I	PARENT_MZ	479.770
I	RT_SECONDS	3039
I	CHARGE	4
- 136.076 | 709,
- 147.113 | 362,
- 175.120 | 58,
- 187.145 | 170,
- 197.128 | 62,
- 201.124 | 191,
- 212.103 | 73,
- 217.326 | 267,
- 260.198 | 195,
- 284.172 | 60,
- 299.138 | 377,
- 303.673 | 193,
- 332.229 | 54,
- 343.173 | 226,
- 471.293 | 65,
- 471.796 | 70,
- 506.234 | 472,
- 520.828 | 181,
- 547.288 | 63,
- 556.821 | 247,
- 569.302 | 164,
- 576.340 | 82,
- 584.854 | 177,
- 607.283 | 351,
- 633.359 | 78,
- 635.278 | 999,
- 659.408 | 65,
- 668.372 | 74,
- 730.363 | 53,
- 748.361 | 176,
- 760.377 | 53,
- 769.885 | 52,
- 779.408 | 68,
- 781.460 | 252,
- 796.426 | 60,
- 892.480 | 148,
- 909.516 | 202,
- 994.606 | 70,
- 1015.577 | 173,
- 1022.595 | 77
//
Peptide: REGYELQVSRPEVIIK
Confidence: 99%
Modifications: none; Intensity explained: 57%; Backbone bonds with an ion: 9 of 15; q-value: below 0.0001; Protein: Large ribosomal subunit assembly factor BipA (typA, A0AAX1JZJ9); Residues: 380-395; Organism: Streptococcus mutans; Measured neutral mass: 1915.051 Da; Stretches of unproven order: R1-G3, S9-V13
Fragment ions:
  136.076 imm. Y
  147.113 y1+
  187.145 y3++
  260.198 y2+
  343.173 b3+
  471.293 y8++
  471.796 y8++ isotope
  506.234 b4+
  520.828 y9++
  576.340 y10-NH3++
  584.854 y10++
  607.283 a5+
  635.278 b5+
  748.361 b6+

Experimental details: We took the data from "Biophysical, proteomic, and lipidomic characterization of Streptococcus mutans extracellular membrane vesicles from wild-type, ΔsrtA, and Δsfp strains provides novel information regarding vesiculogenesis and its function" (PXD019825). Sample organism: Streptococcus mutans serotype C. Recorded for this sample: material: cytoplasmic membrane; medium: Terleckyj defined medium; genotype: wild type. Digestion was done with trypsin. Note that the instrument was Q Exactive HF.